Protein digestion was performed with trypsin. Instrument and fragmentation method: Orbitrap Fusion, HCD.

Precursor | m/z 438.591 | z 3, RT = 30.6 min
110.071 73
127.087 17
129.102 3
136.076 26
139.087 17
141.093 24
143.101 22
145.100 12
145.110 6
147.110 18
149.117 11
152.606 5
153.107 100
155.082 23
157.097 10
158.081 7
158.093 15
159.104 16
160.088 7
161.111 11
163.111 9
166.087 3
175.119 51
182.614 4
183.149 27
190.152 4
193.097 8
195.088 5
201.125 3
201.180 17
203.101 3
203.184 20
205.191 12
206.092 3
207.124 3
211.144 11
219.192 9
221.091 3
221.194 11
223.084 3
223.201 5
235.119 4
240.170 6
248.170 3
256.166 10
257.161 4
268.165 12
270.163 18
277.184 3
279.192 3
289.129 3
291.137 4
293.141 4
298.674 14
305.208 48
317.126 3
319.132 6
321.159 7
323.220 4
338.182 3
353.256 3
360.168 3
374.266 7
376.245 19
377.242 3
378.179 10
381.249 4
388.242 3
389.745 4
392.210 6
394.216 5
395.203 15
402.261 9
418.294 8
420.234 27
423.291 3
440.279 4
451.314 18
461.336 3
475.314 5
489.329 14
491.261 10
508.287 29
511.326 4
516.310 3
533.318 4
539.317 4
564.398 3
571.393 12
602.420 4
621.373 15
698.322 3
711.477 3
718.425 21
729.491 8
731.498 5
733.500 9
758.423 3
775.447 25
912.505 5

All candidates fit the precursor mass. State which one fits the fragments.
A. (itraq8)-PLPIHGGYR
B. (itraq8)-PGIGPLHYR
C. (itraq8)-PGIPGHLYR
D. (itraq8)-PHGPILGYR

(itraq8)-PHGPILGYR (D).

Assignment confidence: firm, 99%
Fragment annotation:
Imm-H: 110.071
Imm-Y: 136.076
y1-NH3: 158.093
y1: 175.119
internal GPI: 268.165
b2^2+: 270.163
b3^2+: 298.674
y2-NH3: 321.159
y2: 338.182
a1: 374.266
y3-NH3: 378.179
internal GPIL: 381.249
y3: 395.203
b1: 402.261
y4-NH3: 491.261
y4: 508.287
a2: 511.326
b2: 539.317
y5: 621.373
y6: 718.425
y7-NH3: 758.423
y7: 775.447
y8: 912.505